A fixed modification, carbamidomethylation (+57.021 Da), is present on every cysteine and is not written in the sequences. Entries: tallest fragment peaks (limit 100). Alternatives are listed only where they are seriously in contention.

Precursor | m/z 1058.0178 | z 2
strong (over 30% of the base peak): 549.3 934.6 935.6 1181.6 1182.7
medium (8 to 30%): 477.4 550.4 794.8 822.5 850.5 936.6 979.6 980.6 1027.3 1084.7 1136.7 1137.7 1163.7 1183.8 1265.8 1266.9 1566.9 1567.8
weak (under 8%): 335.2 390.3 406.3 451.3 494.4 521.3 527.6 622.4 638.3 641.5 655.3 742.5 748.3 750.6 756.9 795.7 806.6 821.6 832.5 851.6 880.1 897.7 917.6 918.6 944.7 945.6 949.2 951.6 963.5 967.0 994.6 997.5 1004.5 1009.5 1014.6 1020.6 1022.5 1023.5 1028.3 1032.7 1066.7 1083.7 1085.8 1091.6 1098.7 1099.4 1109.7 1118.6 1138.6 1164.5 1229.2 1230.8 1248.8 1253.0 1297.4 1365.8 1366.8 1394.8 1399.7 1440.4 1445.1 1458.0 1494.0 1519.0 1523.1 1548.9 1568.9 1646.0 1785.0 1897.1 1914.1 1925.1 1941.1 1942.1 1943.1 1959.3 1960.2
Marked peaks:
494.4: y4
622.4: y5 +Q
750.6: y6 +Q
821.6: y7 +A
934.6: y8 +L
1136.7: y10 +SD
1265.8: y11 +E
1394.8: y12 +E
1566.9: y14 +AT
549.3: b5
850.5: b8 +ATE
979.6: b9 +E
1066.7: b10 +S
1181.6: b11 +D
1365.8: b13 +LA
1941.1: b18
477.4: y4-NH3
917.6: y8-NH3
1032.7: y9-NH3
1118.6: y10-H2O
832.5: b8-H2O
1163.7: b11-H2O
521.3: a5
822.5: a8
550.4: b5 13C
851.6: b8 13C
935.6: y8 13C
980.6: b9 13C
1182.7: b11 13C
1266.9: y11 13C
1366.8: b13 13C
1567.8: y14 13C
1942.1: b18 13C
Peptide: LAKVDATEESDLAQQYGVR + a sodium ion in place of a proton (+21.982 Da) (site open) [0.90]

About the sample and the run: Derived from Ovis aries. Experimental condition: strain: Ile-de-France; material: granulosa cells from preovulatory follicles; fraction: gel band 2. The peptides come from proteins digested with trypsin. Note that the instrument was LTQ Orbitrap Velos. Expect fragment mass errors of up to 0.5 m/z.